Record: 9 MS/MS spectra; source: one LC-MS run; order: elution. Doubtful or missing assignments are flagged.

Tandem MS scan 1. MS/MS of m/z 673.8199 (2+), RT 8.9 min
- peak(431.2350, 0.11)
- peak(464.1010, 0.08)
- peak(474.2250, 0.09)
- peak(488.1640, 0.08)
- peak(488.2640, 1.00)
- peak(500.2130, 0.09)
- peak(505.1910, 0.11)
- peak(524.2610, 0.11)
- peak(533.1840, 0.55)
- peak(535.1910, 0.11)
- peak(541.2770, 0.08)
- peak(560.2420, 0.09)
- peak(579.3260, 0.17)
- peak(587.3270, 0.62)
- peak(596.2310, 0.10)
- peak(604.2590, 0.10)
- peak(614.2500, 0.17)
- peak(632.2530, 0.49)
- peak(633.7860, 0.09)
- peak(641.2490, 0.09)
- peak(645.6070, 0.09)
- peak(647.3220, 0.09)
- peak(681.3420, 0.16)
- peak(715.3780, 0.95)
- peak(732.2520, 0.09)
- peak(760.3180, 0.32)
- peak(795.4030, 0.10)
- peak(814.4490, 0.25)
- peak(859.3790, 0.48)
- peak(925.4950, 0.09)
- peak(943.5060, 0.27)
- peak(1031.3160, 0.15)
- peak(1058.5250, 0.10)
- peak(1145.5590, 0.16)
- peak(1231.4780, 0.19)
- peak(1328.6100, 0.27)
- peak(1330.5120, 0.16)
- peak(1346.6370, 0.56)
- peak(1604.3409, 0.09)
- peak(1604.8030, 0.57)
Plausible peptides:
#1 [Carbamidomethyl]-SGSDEVQVGQQR (0.75)
#2 none of these (0.25)
Marked peaks:
- peak(431.2350, 0.11) (y3)
- peak(464.1010, 0.08) (?)
- peak(474.2250, 0.09) (?)
- peak(488.1640, 0.08) (?)
- peak(488.2640, 1.00) (y4)
- peak(500.2130, 0.09) (?)
- peak(505.1910, 0.11) (a5)
- peak(524.2610, 0.11) (?)
- peak(533.1840, 0.55) (b5)
- peak(535.1910, 0.11) (?)
- peak(541.2770, 0.08) (?)
- peak(560.2420, 0.09) (?)
- peak(579.3260, 0.17) (?)
- peak(587.3270, 0.62) (y5)
- peak(596.2310, 0.10) (?)
- peak(604.2590, 0.10) (a6)
- peak(614.2500, 0.17) (b6-H2O)
- peak(632.2530, 0.49) (b6)
- peak(633.7860, 0.09) (?)
- peak(641.2490, 0.09) (?)
- peak(645.6070, 0.09) (?)
- peak(647.3220, 0.09) (?)
- peak(681.3420, 0.16) (?)
- peak(715.3780, 0.95) (y6)
- peak(732.2520, 0.09) (?)
- peak(760.3180, 0.32) (b7)
- peak(795.4030, 0.10) (?)
- peak(814.4490, 0.25) (y7)
- peak(859.3790, 0.48) (b8)
- peak(925.4950, 0.09) (y8-H2O)
- peak(943.5060, 0.27) (y8)
- peak(1031.3160, 0.15) (?)
- peak(1058.5250, 0.10) (y9)
- peak(1145.5590, 0.16) (y10)
- peak(1231.4780, 0.19) (?)
- peak(1328.6100, 0.27) (?)
- peak(1330.5120, 0.16) (?)
- peak(1346.6370, 0.56) (precursor)
- peak(1604.3409, 0.09) (?)
- peak(1604.8030, 0.57) (?)

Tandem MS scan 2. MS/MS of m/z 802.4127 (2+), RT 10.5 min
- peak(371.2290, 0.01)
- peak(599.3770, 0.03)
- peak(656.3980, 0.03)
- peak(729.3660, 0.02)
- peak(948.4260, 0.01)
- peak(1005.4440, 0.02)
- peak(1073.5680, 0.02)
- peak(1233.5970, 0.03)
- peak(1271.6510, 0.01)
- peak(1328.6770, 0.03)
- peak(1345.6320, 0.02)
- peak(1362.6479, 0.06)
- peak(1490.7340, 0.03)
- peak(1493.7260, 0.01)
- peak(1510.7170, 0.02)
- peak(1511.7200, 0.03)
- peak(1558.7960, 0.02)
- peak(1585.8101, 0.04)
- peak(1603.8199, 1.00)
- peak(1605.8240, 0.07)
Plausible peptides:
#1 LKEC[Carbamidomethyl]C[Carbamidomethyl]EKPLLE[Carbamidomethyl]K (0.30)
#2 LKEC[Carbamidomethyl]C[Carbamidomethyl]EK[Carbamidomethyl]PLLEK (0.25)
#3 LKEC[Carbamidomethyl]C[Carbamidomethyl]E[Carbamidomethyl]KPLLEK (0.15)
#4 none of these (0.30)
Too few site-determining ions to place the modification firmly.
Marked peaks under the best match:
- peak(371.2290, 0.01) (b3)
- peak(599.3770, 0.03) (?)
- peak(656.3980, 0.03) (y5)
- peak(729.3660, 0.02) (b11(2+))
- peak(948.4260, 0.01) (b7)
- peak(1005.4440, 0.02) (?)
- peak(1073.5680, 0.02) (y8)
- peak(1233.5970, 0.03) (y9)
- peak(1271.6510, 0.01) (b10)
- peak(1328.6770, 0.03) (?)
- peak(1345.6320, 0.02) (?)
- peak(1362.6479, 0.06) (y10)
- peak(1490.7340, 0.03) (y11)
- peak(1493.7260, 0.01) (?)
- peak(1510.7170, 0.02) (?)
- peak(1511.7200, 0.03) (?)
- peak(1558.7960, 0.02) (?)
- peak(1585.8101, 0.04) (?)
- peak(1603.8199, 1.00) (precursor)
- peak(1605.8240, 0.07) (?)

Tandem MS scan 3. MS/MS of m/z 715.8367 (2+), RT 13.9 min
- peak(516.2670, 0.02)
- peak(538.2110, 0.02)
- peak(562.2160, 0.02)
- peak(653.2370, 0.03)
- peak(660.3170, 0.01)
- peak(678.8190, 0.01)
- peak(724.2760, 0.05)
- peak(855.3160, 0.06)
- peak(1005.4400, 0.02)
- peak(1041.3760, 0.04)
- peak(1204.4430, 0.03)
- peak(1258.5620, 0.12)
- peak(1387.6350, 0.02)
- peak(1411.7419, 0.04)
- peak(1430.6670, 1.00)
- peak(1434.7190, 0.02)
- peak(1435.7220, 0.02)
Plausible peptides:
#1 [Carbamidomethyl]-DRDGNTLTYYR (0.20)
#2 D[Carbamidomethyl]RDGNTLTYYR (0.10)
#3 DRD[Carbamidomethyl]GNTLTYYR (0.10)
#4 none of these (0.60)
Too few site-determining ions to place the modification firmly.
Marked peaks under the best match:
- peak(516.2670, 0.02) (?)
- peak(538.2110, 0.02) (?)
- peak(562.2160, 0.02) (?)
- peak(653.2370, 0.03) (?)
- peak(660.3170, 0.01) (?)
- peak(678.8190, 0.01) (?)
- peak(724.2760, 0.05) (?)
- peak(855.3160, 0.06) (?)
- peak(1005.4400, 0.02) (?)
- peak(1041.3760, 0.04) (?)
- peak(1204.4430, 0.03) (?)
- peak(1258.5620, 0.12) (?)
- peak(1387.6350, 0.02) (?)
- peak(1411.7419, 0.04) (?)
- peak(1430.6670, 1.00) (precursor)
- peak(1434.7190, 0.02) (?)
- peak(1435.7220, 0.02) (?)

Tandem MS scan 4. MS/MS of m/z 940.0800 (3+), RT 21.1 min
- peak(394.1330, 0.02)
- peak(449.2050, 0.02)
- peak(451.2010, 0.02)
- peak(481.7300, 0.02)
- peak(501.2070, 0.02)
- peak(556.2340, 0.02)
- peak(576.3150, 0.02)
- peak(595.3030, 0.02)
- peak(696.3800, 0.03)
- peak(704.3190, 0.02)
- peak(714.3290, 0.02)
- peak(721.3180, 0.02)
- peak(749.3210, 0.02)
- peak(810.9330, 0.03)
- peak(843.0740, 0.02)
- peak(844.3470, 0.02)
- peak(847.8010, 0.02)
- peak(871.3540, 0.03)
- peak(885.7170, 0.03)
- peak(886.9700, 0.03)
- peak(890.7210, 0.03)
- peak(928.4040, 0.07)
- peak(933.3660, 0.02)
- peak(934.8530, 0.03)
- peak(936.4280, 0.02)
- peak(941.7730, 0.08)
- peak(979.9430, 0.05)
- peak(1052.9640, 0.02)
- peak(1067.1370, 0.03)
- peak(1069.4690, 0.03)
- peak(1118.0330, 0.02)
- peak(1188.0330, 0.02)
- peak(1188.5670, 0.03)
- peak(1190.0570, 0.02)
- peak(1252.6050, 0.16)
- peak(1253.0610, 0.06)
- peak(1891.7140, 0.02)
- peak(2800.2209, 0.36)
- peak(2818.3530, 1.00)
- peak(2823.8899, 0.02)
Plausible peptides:
#1 WQEGNVFSC[Carbamidomethyl]SVM[Oxidation]HEALHNHYTQK (0.45)
#2 WQ[Deamidated]QGNVFSC[Carbamidomethyl]SVM[Oxidation]HEALHNHYTQK (0.05)
#3 none of these (0.50)
Marked peaks under the best match:
- peak(394.1330, 0.02) (?)
- peak(449.2050, 0.02) (?)
- peak(451.2010, 0.02) (?)
- peak(481.7300, 0.02) (?)
- peak(501.2070, 0.02) (b4)
- peak(556.2340, 0.02) (?)
- peak(576.3150, 0.02) (?)
- peak(595.3030, 0.02) (?)
- peak(696.3800, 0.03) (?)
- peak(704.3190, 0.02) (?)
- peak(714.3290, 0.02) (b6)
- peak(721.3180, 0.02) (?)
- peak(749.3210, 0.02) (?)
- peak(810.9330, 0.03) (?)
- peak(843.0740, 0.02) (?)
- peak(844.3470, 0.02) (b7-NH3)
- peak(847.8010, 0.02) (?)
- peak(871.3540, 0.03) (?)
- peak(885.7170, 0.03) (?)
- peak(886.9700, 0.03) (?)
- peak(890.7210, 0.03) (?)
- peak(928.4040, 0.07) (?)
- peak(933.3660, 0.02) (?)
- peak(934.8530, 0.03) (?)
- peak(936.4280, 0.02) (?)
- peak(941.7730, 0.08) (?)
- peak(979.9430, 0.05) (?)
- peak(1052.9640, 0.02) (y17(2+))
- peak(1067.1370, 0.03) (?)
- peak(1069.4690, 0.03) (?)
- peak(1118.0330, 0.02) (?)
- peak(1188.0330, 0.02) (y20(2+))
- peak(1188.5670, 0.03) (?)
- peak(1190.0570, 0.02) (?)
- peak(1252.6050, 0.16) (?)
- peak(1253.0610, 0.06) (?)
- peak(1891.7140, 0.02) (?)
- peak(2800.2209, 0.36) (?)
- peak(2818.3530, 1.00) (?)
- peak(2823.8899, 0.02) (?)

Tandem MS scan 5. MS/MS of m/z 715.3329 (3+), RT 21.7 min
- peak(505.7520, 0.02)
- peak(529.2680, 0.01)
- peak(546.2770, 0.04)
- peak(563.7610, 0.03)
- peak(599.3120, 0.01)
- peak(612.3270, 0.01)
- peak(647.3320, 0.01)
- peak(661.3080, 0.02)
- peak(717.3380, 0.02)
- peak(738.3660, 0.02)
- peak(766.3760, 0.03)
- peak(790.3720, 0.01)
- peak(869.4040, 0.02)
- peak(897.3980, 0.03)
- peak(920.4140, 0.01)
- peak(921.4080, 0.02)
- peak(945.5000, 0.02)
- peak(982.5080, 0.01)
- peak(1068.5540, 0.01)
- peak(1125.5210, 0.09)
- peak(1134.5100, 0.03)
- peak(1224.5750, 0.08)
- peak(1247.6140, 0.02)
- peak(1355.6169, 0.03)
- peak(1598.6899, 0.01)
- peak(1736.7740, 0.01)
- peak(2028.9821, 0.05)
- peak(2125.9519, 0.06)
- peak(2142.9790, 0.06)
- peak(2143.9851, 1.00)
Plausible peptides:
#1 DRQQTHMLDVMQDHFSR (0.99)
Marked peaks:
- peak(505.7520, 0.02) (b8(2+))
- peak(529.2680, 0.01) (?)
- peak(546.2770, 0.04) (y4)
- peak(563.7610, 0.03) (?)
- peak(599.3120, 0.01) (?)
- peak(612.3270, 0.01) (?)
- peak(647.3320, 0.01) (?)
- peak(661.3080, 0.02) (y5)
- peak(717.3380, 0.02) (?)
- peak(738.3660, 0.02) (?)
- peak(766.3760, 0.03) (?)
- peak(790.3720, 0.01) (?)
- peak(869.4040, 0.02) (a7)
- peak(897.3980, 0.03) (b7)
- peak(920.4140, 0.01) (y7)
- peak(921.4080, 0.02) (?)
- peak(945.5000, 0.02) (?)
- peak(982.5080, 0.01) (?)
- peak(1068.5540, 0.01) (?)
- peak(1125.5210, 0.09) (b9)
- peak(1134.5100, 0.03) (y9)
- peak(1224.5750, 0.08) (b10)
- peak(1247.6140, 0.02) (?)
- peak(1355.6169, 0.03) (b11)
- peak(1598.6899, 0.01) (b13)
- peak(1736.7740, 0.01) (?)
- peak(2028.9821, 0.05) (y16)
- peak(2125.9519, 0.06) (?)
- peak(2142.9790, 0.06) (?)
- peak(2143.9851, 1.00) (precursor)

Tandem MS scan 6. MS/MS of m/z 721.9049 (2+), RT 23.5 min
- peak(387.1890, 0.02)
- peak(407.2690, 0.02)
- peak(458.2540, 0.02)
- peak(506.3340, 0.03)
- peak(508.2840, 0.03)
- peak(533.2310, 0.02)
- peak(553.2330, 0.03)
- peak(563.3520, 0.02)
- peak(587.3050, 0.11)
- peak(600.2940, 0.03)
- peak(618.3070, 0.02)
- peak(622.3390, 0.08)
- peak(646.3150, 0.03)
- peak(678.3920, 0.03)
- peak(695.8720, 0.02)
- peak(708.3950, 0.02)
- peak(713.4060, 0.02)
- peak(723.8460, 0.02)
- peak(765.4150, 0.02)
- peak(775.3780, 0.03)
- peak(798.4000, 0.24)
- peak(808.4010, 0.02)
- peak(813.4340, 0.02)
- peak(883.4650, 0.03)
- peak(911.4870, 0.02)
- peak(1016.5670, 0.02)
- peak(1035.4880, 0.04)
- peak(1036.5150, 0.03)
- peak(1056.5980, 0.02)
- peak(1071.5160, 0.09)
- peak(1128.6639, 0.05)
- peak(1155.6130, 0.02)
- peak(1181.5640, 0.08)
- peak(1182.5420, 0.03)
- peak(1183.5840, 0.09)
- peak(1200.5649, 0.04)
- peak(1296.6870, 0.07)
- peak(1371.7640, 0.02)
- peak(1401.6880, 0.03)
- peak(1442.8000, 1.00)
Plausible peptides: no confident match

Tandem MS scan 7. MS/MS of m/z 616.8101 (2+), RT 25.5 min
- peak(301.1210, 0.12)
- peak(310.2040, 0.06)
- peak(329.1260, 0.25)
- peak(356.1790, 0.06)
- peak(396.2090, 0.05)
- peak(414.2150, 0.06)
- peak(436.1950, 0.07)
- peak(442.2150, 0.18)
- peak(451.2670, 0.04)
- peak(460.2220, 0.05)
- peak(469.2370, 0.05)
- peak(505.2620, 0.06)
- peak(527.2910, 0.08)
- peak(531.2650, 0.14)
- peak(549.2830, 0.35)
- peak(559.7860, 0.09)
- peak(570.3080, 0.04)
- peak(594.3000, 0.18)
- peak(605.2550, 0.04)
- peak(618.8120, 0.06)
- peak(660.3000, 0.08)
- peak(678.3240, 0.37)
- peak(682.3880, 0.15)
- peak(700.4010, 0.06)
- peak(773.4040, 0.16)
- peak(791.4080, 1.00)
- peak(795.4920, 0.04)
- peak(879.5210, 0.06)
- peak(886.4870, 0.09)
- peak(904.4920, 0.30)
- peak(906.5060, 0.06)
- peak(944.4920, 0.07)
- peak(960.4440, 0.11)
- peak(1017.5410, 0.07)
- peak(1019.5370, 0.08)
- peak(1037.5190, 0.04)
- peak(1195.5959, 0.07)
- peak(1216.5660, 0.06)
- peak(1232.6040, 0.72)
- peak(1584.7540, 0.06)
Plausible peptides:
#1 NT[Dehydrated]MILEIC[Carbamidomethyl]TR (0.85)
#2 none of these (0.15)
Marked peaks:
- peak(301.1210, 0.12) (?)
- peak(310.2040, 0.06) (?)
- peak(329.1260, 0.25) (b3)
- peak(356.1790, 0.06) (?)
- peak(396.2090, 0.05) (y6(2+))
- peak(414.2150, 0.06) (a4)
- peak(436.1950, 0.07) (y3)
- peak(442.2150, 0.18) (b4)
- peak(451.2670, 0.04) (?)
- peak(460.2220, 0.05) (?)
- peak(469.2370, 0.05) (?)
- peak(505.2620, 0.06) (?)
- peak(527.2910, 0.08) (?)
- peak(531.2650, 0.14) (y4-H2O)
- peak(549.2830, 0.35) (y4)
- peak(559.7860, 0.09) (y9(2+))
- peak(570.3080, 0.04) (?)
- peak(594.3000, 0.18) (?)
- peak(605.2550, 0.04) (?)
- peak(618.8120, 0.06) (?)
- peak(660.3000, 0.08) (?)
- peak(678.3240, 0.37) (y5)
- peak(682.3880, 0.15) (?)
- peak(700.4010, 0.06) (?)
- peak(773.4040, 0.16) (y6-H2O)
- peak(791.4080, 1.00) (y6)
- peak(795.4920, 0.04) (?)
- peak(879.5210, 0.06) (?)
- peak(886.4870, 0.09) (y7-H2O)
- peak(904.4920, 0.30) (y7)
- peak(906.5060, 0.06) (?)
- peak(944.4920, 0.07) (?)
- peak(960.4440, 0.11) (?)
- peak(1017.5410, 0.07) (y8-H2O)
- peak(1019.5370, 0.08) (?)
- peak(1037.5190, 0.04) (?)
- peak(1195.5959, 0.07) (?)
- peak(1216.5660, 0.06) (?)
- peak(1232.6040, 0.72) (?)
- peak(1584.7540, 0.06) (?)

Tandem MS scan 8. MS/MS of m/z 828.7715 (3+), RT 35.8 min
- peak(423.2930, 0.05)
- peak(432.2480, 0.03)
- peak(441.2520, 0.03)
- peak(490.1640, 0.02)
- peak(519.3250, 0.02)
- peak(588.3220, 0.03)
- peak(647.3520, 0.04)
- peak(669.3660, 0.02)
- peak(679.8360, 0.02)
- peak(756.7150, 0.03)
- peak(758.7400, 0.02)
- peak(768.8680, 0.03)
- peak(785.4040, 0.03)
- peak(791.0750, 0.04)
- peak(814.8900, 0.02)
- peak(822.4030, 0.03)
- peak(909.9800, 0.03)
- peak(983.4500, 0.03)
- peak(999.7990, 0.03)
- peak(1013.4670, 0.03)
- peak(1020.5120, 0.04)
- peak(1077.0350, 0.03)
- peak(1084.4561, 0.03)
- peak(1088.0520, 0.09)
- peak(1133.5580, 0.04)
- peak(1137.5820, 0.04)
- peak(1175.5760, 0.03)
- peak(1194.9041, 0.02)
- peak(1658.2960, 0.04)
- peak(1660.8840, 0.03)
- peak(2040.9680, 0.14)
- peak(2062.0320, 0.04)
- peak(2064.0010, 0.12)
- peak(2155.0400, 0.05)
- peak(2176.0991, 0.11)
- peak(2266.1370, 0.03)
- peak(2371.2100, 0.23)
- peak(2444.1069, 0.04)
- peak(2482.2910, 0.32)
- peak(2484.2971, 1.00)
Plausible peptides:
#1 LPVLMDGIQSHPQKPFYTVGEK (0.90)
Marked peaks:
- peak(423.2930, 0.05) (b4)
- peak(432.2480, 0.03) (y4)
- peak(441.2520, 0.03) (?)
- peak(490.1640, 0.02) (?)
- peak(519.3250, 0.02) (?)
- peak(588.3220, 0.03) (?)
- peak(647.3520, 0.04) (y11(2+))
- peak(669.3660, 0.02) (b6)
- peak(679.8360, 0.02) (?)
- peak(756.7150, 0.03) (?)
- peak(758.7400, 0.02) (?)
- peak(768.8680, 0.03) (?)
- peak(785.4040, 0.03) (?)
- peak(791.0750, 0.04) (y21(3+))
- peak(814.8900, 0.02) (?)
- peak(822.4030, 0.03) (?)
- peak(909.9800, 0.03) (?)
- peak(983.4500, 0.03) (?)
- peak(999.7990, 0.03) (?)
- peak(1013.4670, 0.03) (?)
- peak(1020.5120, 0.04) (?)
- peak(1077.0350, 0.03) (?)
- peak(1084.4561, 0.03) (?)
- peak(1088.0520, 0.09) (y19(2+))
- peak(1133.5580, 0.04) (?)
- peak(1137.5820, 0.04) (y20(2+))
- peak(1175.5760, 0.03) (?)
- peak(1194.9041, 0.02) (?)
- peak(1658.2960, 0.04) (?)
- peak(1660.8840, 0.03) (?)
- peak(2040.9680, 0.14) (?)
- peak(2062.0320, 0.04) (y18)
- peak(2064.0010, 0.12) (?)
- peak(2155.0400, 0.05) (?)
- peak(2176.0991, 0.11) (?)
- peak(2266.1370, 0.03) (?)
- peak(2371.2100, 0.23) (y21)
- peak(2444.1069, 0.04) (?)
- peak(2482.2910, 0.32) (?)
- peak(2484.2971, 1.00) (precursor)

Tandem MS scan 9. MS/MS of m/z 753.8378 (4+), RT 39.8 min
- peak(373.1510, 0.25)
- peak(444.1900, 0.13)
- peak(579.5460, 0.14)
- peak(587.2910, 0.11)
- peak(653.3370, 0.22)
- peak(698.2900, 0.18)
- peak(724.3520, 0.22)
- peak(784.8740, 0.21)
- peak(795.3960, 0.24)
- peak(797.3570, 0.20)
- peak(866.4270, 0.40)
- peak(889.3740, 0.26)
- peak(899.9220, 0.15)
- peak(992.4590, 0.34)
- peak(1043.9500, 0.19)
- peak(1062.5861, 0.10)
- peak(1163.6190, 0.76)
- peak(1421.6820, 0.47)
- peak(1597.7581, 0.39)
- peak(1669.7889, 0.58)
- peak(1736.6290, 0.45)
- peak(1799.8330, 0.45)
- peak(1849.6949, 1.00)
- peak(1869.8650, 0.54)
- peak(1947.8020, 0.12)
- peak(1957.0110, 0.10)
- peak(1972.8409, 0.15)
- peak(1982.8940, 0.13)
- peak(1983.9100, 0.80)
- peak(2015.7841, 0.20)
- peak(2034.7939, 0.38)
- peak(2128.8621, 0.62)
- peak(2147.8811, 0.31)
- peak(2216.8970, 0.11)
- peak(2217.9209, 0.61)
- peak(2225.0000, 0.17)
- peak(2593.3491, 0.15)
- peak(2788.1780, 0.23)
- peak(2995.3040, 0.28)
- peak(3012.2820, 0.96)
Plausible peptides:
#1 SHC[Carbamidomethyl]IAEVENDEM[Oxidation]PADLPSLAADFVESK with a sodium ion in place of a proton (+21.982 Da) (unlocalised) (0.30)
#2 SHC[Carbamidomethyl]IAEVENDEMP[Oxidation]ADLPSLAADFVESK with a sodium ion in place of a proton (+21.982 Da); the site is not settled (0.05)
#3 none of these (0.65)
Too few site-determining ions to place the modification firmly.
Marked peaks under the best match:
- peak(373.1510, 0.25) (?)
- peak(444.1900, 0.13) (?)
- peak(579.5460, 0.14) (?)
- peak(587.2910, 0.11) (?)
- peak(653.3370, 0.22) (?)
- peak(698.2900, 0.18) (b6)
- peak(724.3520, 0.22) (y6)
- peak(784.8740, 0.21) (?)
- peak(795.3960, 0.24) (y7)
- peak(797.3570, 0.20) (b7)
- peak(866.4270, 0.40) (y8)
- peak(889.3740, 0.26) (?)
- peak(899.9220, 0.15) (?)
- peak(992.4590, 0.34) (?)
- peak(1043.9500, 0.19) (y19(2+))
- peak(1062.5861, 0.10) (?)
- peak(1163.6190, 0.76) (?)
- peak(1421.6820, 0.47) (?)
- peak(1597.7581, 0.39) (?)
- peak(1669.7889, 0.58) (?)
- peak(1736.6290, 0.45) (b15)
- peak(1799.8330, 0.45) (?)
- peak(1849.6949, 1.00) (b16)
- peak(1869.8650, 0.54) (?)
- peak(1947.8020, 0.12) (?)
- peak(1957.0110, 0.10) (?)
- peak(1972.8409, 0.15) (y18)
- peak(1982.8940, 0.13) (?)
- peak(1983.9100, 0.80) (?)
- peak(2015.7841, 0.20) (b18-H2O)
- peak(2034.7939, 0.38) (?)
- peak(2128.8621, 0.62) (b19-H2O)
- peak(2147.8811, 0.31) (?)
- peak(2216.8970, 0.11) (?)
- peak(2217.9209, 0.61) (b20)
- peak(2225.0000, 0.17) (?)
- peak(2593.3491, 0.15) (?)
- peak(2788.1780, 0.23) (y25)
- peak(2995.3040, 0.28) (?)
- peak(3012.2820, 0.96) (?)

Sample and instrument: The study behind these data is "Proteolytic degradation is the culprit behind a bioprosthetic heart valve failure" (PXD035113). This sample is of Homo sapiens origin. The study asks which factors drive structural valve deterioration of bioprosthetic heart valves fixed with ethylene glycol diglycidyl ether (EGDE) instead of glutaraldehyde. Proteomes of EGDE-treated bioprosthetic valves explanted because of structural valve deterioration were compared with native aortic valves excised for calcific aortic valve disease. Proteins were digested with trypsin. Acquired on maXis.